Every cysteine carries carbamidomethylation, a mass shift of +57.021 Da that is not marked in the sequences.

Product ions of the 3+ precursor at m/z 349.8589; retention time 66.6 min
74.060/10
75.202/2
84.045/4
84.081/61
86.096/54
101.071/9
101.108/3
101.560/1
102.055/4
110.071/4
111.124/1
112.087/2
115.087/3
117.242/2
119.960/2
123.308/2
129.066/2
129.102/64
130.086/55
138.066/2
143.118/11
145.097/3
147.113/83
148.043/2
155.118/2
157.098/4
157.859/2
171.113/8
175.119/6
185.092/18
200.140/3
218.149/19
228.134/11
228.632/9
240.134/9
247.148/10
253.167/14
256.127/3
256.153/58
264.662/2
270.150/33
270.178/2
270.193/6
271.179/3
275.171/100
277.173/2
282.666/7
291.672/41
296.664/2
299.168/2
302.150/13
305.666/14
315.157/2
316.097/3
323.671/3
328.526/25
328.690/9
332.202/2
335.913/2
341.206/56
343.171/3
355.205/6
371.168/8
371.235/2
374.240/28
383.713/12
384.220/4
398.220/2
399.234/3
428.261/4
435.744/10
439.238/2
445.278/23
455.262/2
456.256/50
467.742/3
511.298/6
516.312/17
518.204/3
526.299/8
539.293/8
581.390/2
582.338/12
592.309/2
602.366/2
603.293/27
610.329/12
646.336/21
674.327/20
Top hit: IREGM[Oxidation]AVGAK, 99%
Modifications: oxidation on M5 | Theoretical neutral mass: 1046.5543 Da | Precursor error: +0.6 ppm | Explained intensity: 66% | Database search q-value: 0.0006 | Protein: Large ribosomal subunit protein uL5 (rplE, P56033) | Position in protein: 79-88 | Protein's organism: Helicobacter pylori | Neutral mass: 1046.555 Da | Residues the ladder does not order: none
Ion assignments: 74.060 = y1^2+; 84.045 = imm E-H2O; 84.081 = imm K-NH3; 86.096 = imm L/I; 101.071 = GA-CO internal; 101.108 = imm K; 102.055 = imm E; 112.087 = imm R-NH3; 129.066 = GA internal; 129.102 = y1-H2O; 130.086 = y1-NH3; 143.118 = AV-CO internal; 147.113 = y1; 157.098 = VG internal; 171.113 = AV internal; 200.140 = y2-H2O; 218.149 = y2; 228.134 = AVG internal; 228.632 = b4^2+; 253.167 = b2-NH3; 264.662 = y6-CH4SO^2+; 270.193 = b2; 275.171 = y3; 296.664 = y6^2+; 302.150 = b5^2+; 328.526 = precursor-CH4SO^3+; 343.171 = REG internal; 374.240 = y4; 399.234 = b3; 428.261 = a4; 435.744 = y9-CH4SO^2+; 445.278 = y5; 456.256 = b4; 467.742 = y9^2+; 539.293 = b5-CH4SO; 592.309 = y6; 603.293 = b5; 610.329 = b6-CH4SO; 646.336 = a6; 674.327 = b6

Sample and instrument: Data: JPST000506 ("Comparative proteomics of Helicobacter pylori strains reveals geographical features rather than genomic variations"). Experimental condition: organism: Helicobacter pylori. Digest: trypsin.